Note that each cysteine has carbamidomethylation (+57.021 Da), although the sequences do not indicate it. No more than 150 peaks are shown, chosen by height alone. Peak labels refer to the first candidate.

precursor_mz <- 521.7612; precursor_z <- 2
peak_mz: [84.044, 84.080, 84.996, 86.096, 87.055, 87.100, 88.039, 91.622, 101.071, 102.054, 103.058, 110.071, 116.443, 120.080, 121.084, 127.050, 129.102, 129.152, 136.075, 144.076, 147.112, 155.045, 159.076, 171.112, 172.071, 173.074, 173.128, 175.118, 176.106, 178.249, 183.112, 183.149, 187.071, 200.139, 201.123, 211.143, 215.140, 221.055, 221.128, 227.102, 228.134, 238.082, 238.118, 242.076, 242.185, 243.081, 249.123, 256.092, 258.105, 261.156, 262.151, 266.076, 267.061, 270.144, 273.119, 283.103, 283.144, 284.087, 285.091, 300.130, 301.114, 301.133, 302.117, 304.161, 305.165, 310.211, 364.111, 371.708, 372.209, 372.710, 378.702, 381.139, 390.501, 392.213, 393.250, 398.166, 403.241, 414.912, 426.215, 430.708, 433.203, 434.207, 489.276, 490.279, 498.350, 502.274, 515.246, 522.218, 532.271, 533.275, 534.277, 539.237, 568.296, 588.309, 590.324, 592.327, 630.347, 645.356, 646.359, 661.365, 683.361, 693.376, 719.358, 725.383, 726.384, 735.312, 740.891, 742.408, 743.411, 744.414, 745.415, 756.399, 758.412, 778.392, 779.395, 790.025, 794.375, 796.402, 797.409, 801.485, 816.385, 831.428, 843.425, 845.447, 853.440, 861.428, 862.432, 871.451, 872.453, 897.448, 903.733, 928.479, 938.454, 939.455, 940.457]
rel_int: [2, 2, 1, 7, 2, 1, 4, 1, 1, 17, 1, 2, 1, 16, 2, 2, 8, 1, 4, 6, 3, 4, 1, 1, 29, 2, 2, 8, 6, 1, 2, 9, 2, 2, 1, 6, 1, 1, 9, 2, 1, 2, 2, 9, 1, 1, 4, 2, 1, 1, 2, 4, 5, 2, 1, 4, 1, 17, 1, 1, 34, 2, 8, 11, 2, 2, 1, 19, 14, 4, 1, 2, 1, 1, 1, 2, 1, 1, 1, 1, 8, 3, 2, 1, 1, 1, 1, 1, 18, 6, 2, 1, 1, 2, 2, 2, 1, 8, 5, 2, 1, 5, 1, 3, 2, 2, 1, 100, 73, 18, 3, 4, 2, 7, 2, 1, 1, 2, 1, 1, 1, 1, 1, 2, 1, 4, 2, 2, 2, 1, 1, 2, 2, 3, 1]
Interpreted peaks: 84.044 is E-H2O immonium; 86.096 is L/I immonium; 87.055 is a(1)+; 87.100 is L/I immonium 13C; 102.054 is E immonium; 103.058 is E immonium 13C; 144.076 is a(2)+; 155.045 is b(2)-NH3+; 159.076 is int(GQ(+0.98)-CO); 172.071 is b(2)+; 173.074 is b(2)+ 13C; 175.118 is y(1)+; 183.149 is int(PI-CO); 187.071 is int(GQ(+0.98)); 211.143 is int(PI); 227.102 is int(Q(+0.98)P); 273.119 is a(3)+; 283.103 is b(3)-H2O+; 284.087 is b(3)-NH3+; 285.091 is b(3)-NH3+ 13C; 301.114 is b(3)+; 302.117 is b(3)+ 13C; 304.161 is y(2)+; 305.165 is y(2)+ 13C; 310.211 is int(PIV); 371.708 is y(6)++; 372.209 is y(6)++ 13C; 372.710 is y(6)++ 13C2; 381.139 is b(4)-NH3+; 398.166 is b(4)+; 433.203 is y(3)+; 434.207 is y(3)+ 13C; 515.246 is y(4)-NH3+; 532.271 is y(4)+; 533.275 is y(4)+ 13C; 534.277 is y(4)+ 13C2; 568.296 is int(PIVEE); 645.356 is y(5)+; 646.359 is y(5)+ 13C; 725.383 is y(6)-NH3+; 726.384 is y(6)-NH3+ 13C; 742.408 is y(6)+; 743.411 is y(6)+ 13C; 744.414 is y(6)+ 13C2; 745.415 is y(6)+ 13C3; 853.440 is y(7)-H2O+; 871.451 is y(7)+; 872.453 is y(7)+ 13C; 928.479 is y(8)+
Proposed peptide: NGQ(+0.98)PIVEER, probability 0.98
Modified residues: deamidation on Q3; Error: -1.2 ppm; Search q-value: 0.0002; Measured neutral mass: 1041.508 Da

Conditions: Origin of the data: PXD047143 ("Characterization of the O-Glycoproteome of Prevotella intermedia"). The specimen is from Prevotella intermedia ATCC 25611 = DSM 20706. Sample conditions: strain: ATCC 25611. Proteins were digested with trypsin. Instrument: Orbitrap Fusion Lumos.